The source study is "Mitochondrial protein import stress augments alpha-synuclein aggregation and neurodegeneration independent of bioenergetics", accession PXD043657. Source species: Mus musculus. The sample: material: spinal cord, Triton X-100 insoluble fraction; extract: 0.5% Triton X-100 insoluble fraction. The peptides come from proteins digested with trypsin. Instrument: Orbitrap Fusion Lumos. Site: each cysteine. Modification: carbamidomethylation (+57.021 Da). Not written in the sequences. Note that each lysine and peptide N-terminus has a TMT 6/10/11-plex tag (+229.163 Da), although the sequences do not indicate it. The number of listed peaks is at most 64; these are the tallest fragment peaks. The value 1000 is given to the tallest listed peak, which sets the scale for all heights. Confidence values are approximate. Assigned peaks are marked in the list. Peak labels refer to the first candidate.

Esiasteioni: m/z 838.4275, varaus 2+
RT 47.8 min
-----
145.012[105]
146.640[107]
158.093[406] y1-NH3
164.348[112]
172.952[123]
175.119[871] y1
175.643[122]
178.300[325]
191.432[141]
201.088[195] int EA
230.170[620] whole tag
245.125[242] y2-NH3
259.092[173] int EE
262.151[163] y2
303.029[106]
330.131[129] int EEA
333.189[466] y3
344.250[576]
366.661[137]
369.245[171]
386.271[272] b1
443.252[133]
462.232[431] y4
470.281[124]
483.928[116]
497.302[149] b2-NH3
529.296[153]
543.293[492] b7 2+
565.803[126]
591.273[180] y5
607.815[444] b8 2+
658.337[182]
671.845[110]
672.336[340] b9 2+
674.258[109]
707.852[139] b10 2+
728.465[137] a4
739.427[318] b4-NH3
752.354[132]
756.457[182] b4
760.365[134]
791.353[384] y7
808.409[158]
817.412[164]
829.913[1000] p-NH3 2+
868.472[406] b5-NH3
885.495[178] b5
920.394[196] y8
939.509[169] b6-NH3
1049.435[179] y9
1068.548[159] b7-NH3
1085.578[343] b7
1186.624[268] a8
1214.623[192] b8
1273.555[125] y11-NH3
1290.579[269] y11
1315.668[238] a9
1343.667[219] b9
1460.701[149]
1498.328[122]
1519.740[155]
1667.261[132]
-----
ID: RQLEEAEEEASR [0.99]
Theoretical neutral mass: 1674.8376 Da; Precursor error: +1.7 ppm; Explained intensity: 72%; Bonds covered: 9 of 11; Protein match: Myosin-14 (Myh14, Q6URW6); Residues: 1905-1916; Protein's organism: Mus musculus; Observed mass: 1674.840 Da; Residues whose order the peaks leave open: Q2-L3, A6-E7